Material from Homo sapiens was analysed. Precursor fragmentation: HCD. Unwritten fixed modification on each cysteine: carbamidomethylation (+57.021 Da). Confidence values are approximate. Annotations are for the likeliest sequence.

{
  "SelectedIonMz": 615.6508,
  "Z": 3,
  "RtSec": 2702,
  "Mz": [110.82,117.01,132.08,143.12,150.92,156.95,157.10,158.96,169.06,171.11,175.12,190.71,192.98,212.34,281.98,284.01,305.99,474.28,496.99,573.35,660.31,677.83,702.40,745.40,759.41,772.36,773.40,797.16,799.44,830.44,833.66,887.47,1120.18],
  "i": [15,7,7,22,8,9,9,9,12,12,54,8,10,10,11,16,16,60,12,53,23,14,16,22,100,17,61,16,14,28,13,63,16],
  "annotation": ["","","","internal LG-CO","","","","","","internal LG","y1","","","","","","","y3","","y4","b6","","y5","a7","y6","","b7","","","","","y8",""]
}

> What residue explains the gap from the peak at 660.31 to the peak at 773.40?
The difference is 113.09, which corresponds to leucine or isoleucine (L/I), residue mass 113.08.

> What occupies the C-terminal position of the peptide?
Arginine (R).

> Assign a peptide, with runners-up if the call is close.
1. TMRPSSLGQGAGEVWLR: almost certain

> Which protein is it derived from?
Fibroblast growth factor-binding protein 2 (FGFBP2, Q9BYJ0), residues 44 to 60.